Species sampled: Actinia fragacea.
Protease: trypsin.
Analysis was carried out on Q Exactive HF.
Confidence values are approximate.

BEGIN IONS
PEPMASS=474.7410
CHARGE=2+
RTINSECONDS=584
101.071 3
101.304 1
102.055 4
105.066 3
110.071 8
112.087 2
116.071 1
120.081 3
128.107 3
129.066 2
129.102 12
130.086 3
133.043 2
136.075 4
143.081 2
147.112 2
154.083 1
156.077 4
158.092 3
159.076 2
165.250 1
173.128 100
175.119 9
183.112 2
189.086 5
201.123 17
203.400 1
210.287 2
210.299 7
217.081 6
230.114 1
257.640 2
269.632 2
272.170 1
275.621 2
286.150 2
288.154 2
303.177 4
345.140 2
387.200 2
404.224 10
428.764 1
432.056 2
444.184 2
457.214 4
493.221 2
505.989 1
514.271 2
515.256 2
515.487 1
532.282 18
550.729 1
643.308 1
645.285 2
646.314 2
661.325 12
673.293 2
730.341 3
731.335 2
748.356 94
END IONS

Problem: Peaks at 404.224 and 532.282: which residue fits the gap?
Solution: The observed gap, 128.058, agrees with the residue mass of glutamine (Q), 128.059.

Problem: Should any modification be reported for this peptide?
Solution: None to report.

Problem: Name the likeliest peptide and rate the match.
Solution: SISEQTGAR
Estimated confidence: firm

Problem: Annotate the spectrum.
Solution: 101.071 is immonium Q; 102.055 is immonium E; 112.087 is immonium R-NH3; 129.066 is GA internal; 158.092 is y1-NH3; 159.076 is TG internal; 173.128 is a2; 175.119 is y1; 183.112 is b2-H2O; 189.086 is SE-CO internal; 201.123 is b2; 217.081 is SE internal; 230.114 is QT internal; 257.640 is y5-H2O(2+); 286.150 is y3-NH3; 288.154 is b3; 303.177 is y3; 345.140 is SEQ internal; 387.200 is y4-NH3; 404.224 is y4; 514.271 is y5-H2O; 515.256 is y5-NH3; 532.282 is y5; 643.308 is y6-H2O; 661.325 is y6; 730.341 is y7-H2O; 731.335 is y7-NH3; 748.356 is y7

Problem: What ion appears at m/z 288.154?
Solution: m/z 288.154 is b3: the first 3 residues (SIS), charge 1+.

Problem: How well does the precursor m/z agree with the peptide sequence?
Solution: The m/z should be 474.7409 in theory, so the error is +0.2 ppm.

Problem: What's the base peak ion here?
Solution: The peak at m/z 173.128 is assigned to a2, which represents the first 2 residues (SI), charge 1+, minus CO.